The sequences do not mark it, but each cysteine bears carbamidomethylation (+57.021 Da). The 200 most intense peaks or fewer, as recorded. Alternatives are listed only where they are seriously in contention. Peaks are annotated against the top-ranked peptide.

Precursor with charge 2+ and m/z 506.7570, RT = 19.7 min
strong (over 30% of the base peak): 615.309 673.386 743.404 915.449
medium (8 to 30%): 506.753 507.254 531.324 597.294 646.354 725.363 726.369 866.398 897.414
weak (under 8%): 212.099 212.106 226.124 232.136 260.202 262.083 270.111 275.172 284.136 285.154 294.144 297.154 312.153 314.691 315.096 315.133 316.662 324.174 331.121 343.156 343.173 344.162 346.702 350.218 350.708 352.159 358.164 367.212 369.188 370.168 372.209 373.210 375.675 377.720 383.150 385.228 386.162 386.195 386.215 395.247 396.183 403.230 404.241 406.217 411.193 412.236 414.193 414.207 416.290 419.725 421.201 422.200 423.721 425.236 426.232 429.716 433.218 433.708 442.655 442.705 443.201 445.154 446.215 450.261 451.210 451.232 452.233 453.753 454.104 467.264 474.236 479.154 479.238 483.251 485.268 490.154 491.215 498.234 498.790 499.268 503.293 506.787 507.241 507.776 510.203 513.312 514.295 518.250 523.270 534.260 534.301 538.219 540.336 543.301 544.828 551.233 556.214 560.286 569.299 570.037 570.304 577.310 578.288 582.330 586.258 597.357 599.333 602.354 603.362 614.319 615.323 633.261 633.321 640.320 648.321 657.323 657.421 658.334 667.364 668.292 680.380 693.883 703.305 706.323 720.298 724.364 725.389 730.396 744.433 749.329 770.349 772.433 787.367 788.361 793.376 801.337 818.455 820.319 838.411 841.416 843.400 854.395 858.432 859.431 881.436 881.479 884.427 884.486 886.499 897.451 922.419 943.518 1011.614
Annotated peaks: 531.324 [y4] | 646.354 [y5] | 743.404 [y6] | 372.209 [y6^2] | 858.432 [y7] | 429.716 [y7^2] | 915.449 [y8] | 270.111 [b3] | 369.188 [b7^2] | 866.398 [b8] | 433.708 [b8^2] | 513.312 [y4-H2O] | 514.295 [y4-NH3] | 725.389 [y6-H2O] | 841.416 [y7-NH3] | 421.201 [y7-NH3^2] | 897.451 [y8-H2O] | 838.411 [a8] | 498.234 [prec-NH3^2]
Match: PGDPDRVEK, very high
PTMs: none; Chemical formula: C42H69N13O16; Monoisotopic mass: 1011.4985 Da; Precursor mass error: +0.9 ppm; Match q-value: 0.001; Cleavage: one end was not made by the enzyme; Residues whose order the peaks leave open: R6-V7

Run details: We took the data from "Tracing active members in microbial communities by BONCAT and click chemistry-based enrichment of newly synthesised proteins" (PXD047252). Species listed for the study: Saccharomyces cerevisiae and Escherichia coli str. K-12 substr. W3110. Protein cleavage by trypsin. Instrument of acquisition: Bruker Daltonics timsTOF series.